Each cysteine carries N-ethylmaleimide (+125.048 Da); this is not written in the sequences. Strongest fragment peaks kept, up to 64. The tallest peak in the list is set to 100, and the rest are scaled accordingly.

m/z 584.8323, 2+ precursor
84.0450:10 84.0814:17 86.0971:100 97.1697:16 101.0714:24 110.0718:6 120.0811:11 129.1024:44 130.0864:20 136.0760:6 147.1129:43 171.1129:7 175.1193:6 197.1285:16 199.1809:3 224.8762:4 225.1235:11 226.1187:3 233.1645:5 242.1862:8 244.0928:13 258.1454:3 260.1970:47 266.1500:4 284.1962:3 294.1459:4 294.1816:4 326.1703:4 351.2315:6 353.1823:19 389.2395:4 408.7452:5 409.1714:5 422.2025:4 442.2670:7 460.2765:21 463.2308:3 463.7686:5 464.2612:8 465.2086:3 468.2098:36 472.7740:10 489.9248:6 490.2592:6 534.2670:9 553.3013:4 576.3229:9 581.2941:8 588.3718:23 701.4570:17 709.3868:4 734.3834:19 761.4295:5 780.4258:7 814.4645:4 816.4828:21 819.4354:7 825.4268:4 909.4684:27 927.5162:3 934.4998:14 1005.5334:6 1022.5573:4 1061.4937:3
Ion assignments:
y1	147.1129
y2	260.1970
y3	389.2395
y4	460.2765
y5	588.3718
y6	701.4570
y6++	351.2315
y7	816.4828
y7++	408.7452
y8++	472.7740
b2	225.1235
b3	353.1823
b4	468.2098
b5	581.2941
b6	709.3868
b7	780.4258
b8	909.4684
b9	1022.5573
y1-H2O	129.1024
y1-NH3	130.0864
y2-H2O	242.1862
y4-H2O	442.2670
y8-NH3	927.5162
y8-H2O++	463.7686
y8-NH3++	464.2612
b9-NH3	1005.5334
a1	84.0450
a2	197.1285
a5	553.3013
prec-NH3++	576.3229
internal QD	244.0928
imm(K-NH3)	84.0814
imm(L/I)	86.0971
imm(Q)	101.0714
Sequence: [-17.0265]-QLQDLKAELK, secure, 99%
Mods: cyclisation to pyroglutamate on the N-terminus | Molecular formula: C52H89N13O17 | Calculated mass: 1167.6499 Da | Matched intensity: 77% | Bond coverage: 8 of 9 | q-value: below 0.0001 | Neutral mass: 1167.650 Da

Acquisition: Sample species: Drosophila melanogaster. Experimental condition: strain: S2R+; material: cells; genotype: control knockdown (lacZ dsRNA). Enzyme used for proteolysis: trypsin. MS2 spectra: HCD, acquired on Q Exactive Plus.